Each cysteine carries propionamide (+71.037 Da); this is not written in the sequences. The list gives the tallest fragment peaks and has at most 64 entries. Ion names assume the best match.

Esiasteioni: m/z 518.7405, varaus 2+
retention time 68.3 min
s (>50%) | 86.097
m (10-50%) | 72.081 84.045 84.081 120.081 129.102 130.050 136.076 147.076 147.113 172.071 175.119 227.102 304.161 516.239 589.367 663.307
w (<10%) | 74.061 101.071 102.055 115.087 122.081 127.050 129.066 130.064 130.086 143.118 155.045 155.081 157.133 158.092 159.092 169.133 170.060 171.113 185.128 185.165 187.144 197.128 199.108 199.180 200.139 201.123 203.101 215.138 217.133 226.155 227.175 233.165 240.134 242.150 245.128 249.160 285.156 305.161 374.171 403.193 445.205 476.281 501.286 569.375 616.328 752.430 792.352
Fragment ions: 175.119 [y1+], 304.161 [y2+], 516.239 [y4+], 663.307 [y5+], 792.352 [y6+], 445.205 [y7++], 245.128 [b2+], 374.171 [b3+], 158.092 [y1-NH3+], 217.133 [a2+], 84.045 [Imm-E-H2O], 102.055 [Imm-E], 120.081 [Imm-F]
Candidates, best first:
1) FPEFPDER | firm
Monoisotopic mass: 1035.4662 Da
Mass error: +0.3 ppm
Explained intensity: 30%
Cleavages seen: 6 of 7
Precursor neutral mass: 1035.466 Da
Residues the ladder does not order: P5-D6
Likely also present: GNLYLSTLR, 2+, precursor 518.79. Ions: 172.071 [b2+], 285.156 [b3+], 476.281 [y4+], 589.367 [y5+], 752.430 [y6+]

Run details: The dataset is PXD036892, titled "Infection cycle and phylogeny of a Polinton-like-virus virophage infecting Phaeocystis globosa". The digestion used trypsin. Precursor fragmentation: HCD.